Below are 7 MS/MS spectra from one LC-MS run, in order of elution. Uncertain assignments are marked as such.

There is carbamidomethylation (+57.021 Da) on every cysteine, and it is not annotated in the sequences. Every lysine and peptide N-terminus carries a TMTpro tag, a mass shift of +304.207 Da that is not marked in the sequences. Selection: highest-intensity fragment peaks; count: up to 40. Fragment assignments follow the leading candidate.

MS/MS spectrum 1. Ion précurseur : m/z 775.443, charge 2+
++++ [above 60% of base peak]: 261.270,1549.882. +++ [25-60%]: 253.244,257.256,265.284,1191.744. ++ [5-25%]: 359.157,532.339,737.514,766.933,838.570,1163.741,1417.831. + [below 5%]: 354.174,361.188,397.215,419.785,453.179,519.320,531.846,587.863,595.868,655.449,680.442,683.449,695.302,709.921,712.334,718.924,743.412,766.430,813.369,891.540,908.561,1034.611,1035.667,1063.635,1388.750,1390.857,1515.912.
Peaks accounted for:
  359.16 y3 +PEN
  712.33 y6 +PQQ
  813.37 y7 +T
  737.51 b1 +K
  838.57 b2 +T
  532.34 b4++ +PQ
  1191.74 b5 +Q
  1417.83 b7 +PE
  695.30 y6-NH3
  587.86 b5-NH3++
  1163.74 a5
  766.43 parent-H2O++
  766.93 parent-NH3++
  1549.88 parent
Sequence: KTPQQPEN
ID confidence: 98%
Could also be: none
Mods: only the fixed ones | Order not fixed by the main ion series: P3-Q4, P6-E7

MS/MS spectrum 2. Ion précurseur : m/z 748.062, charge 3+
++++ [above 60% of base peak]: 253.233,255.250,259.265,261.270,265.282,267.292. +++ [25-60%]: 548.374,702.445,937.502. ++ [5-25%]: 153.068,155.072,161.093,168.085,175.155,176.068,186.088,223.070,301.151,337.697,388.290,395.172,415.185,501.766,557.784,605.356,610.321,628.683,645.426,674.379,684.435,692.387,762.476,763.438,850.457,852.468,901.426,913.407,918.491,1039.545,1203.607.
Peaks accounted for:
  548.37 y2 +PK
  645.43 y3 +P
  702.45 y4 +G
  605.36 b4
  692.39 b5 +S
  763.44 b6 +A
  850.46 b7 +S
  937.50 b8 +S
  684.44 y4-H2O
  674.38 b5-H2O
  301.15 internal TQA
Sequence: ATGASASSTQATSN(deam)GPPK
ID confidence: 85%
Could also be: none
Mods: deamidation on N14 | Order not fixed by the main ion series: A1-A4, T9-N14, P17-K18

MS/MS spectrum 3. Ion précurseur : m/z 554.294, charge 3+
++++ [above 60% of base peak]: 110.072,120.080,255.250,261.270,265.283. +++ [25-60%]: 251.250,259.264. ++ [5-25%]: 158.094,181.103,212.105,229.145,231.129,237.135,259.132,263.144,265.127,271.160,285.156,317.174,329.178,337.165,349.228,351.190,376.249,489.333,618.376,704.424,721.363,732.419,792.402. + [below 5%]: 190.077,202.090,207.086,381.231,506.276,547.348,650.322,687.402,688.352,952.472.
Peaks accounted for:
  650.32 y5
  721.36 y6 +A
  792.40 y7 +A
  376.25 b1 +A
  489.33 b2 +L
  618.38 b3 +E
  732.42 b4 +N
  506.28 b7++ +HAA
  158.09 y1-NH3
  704.42 a4
  110.07 H immonium
  120.08 F immonium
Sequence: ALENHAAAFQER
ID confidence: 99%
Could also be: none
Mods: only the fixed ones | Order not fixed by the main ion series: A8-R12

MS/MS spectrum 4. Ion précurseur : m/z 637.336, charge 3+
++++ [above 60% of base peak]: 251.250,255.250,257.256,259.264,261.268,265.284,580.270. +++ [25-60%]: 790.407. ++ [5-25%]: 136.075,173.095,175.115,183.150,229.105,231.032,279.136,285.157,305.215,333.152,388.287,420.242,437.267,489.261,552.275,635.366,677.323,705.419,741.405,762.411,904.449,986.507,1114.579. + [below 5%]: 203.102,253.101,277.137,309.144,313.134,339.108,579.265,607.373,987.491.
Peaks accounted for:
  420.24 b1 +D
  580.27 b2 +C
  677.32 b3 +P
  790.41 b4 +L
  904.45 b5 +N
  987.49 b6 +T(-h2o)
  635.37 y3-NH3
  705.42 y4-H2O
  552.28 a2
  762.41 a4
  305.22 cleaved tag
Sequence: DCPLNT(-h2o)EAASNK
ID confidence: 55%
Could also be: DCPLNTEAAS(-h2o)NK, probability 15%; DCPLNTE(-h2o)AASNK, probability 15%
Localization is not certain.

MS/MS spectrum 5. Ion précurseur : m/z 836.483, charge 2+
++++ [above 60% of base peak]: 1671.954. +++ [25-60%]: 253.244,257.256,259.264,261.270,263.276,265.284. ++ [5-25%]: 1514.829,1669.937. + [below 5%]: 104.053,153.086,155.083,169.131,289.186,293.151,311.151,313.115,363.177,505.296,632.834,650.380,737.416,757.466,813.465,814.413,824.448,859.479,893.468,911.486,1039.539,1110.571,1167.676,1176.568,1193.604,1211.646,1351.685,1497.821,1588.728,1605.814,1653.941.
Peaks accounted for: nothing assigned
Sequence: unassigned

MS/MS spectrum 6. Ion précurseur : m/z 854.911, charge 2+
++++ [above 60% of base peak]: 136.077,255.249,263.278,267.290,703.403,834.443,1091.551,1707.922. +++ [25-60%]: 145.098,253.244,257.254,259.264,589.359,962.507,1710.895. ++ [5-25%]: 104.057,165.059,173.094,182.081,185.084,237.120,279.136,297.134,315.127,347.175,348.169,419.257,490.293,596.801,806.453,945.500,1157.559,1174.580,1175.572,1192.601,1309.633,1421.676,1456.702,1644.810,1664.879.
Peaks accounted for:
  182.08 y1 +Y
  419.26 b1 +N
  490.29 b2 +A
  589.36 b3 +V
  703.40 b4 +N
  834.44 b5 +M
  962.51 b6 +Q
  1091.55 b7 +E
  1192.60 b8 +T
  1456.70 b10 +YT
  1174.58 b8-H2O
  1175.57 b8-NH3
  806.45 a5
  136.08 Y immonium
Sequence: NAVNMQETYTAY
ID confidence: 99%
Could also be: none
Mods: only the fixed ones | Order not fixed by the main ion series: Y9-T10

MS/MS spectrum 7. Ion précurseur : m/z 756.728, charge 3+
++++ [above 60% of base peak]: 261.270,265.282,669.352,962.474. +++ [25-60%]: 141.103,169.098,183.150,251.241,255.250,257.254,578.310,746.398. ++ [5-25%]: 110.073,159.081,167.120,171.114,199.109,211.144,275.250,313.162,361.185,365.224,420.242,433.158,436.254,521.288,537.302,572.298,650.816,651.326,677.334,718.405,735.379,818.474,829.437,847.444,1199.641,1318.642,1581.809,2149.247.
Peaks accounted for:
  572.30 y6
  669.35 y7 +P
  420.24 b1 +D
  521.29 b2 +T
  578.31 b3 +G
  746.40 b5 +PA
  847.44 b6 +T
  962.47 b7 +D
  1318.64 b11
  829.44 b6-H2O
  1581.81 b14-H2O
  718.41 a5
  436.25 internal PPLGA
  537.30 internal PPLGAT
Sequence: DTGPATDPTGTPALPPLGATN
ID confidence: 90%
Could also be: none
Mods: only the fixed ones | Order not fixed by the main ion series: P4-A5, P8-T11, P12-L14, P16-N21

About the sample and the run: This one is from Cricetulus griseus. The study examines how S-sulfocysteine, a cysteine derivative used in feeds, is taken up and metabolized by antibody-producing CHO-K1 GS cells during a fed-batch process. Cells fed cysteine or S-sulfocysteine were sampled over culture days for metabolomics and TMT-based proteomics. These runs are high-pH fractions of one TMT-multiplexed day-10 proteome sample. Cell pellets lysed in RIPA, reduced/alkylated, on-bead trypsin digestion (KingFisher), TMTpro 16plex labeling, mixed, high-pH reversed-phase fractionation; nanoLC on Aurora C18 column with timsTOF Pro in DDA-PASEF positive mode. Recorded for this sample: run type: fraction series; strain: CHO-K1 GS; material: cells; extract: tryptic peptides, high pH reversed-phase fraction; fraction: fraction 2. Proteolytic enzyme: trypsin. Spectrometer: timsTOF Pro.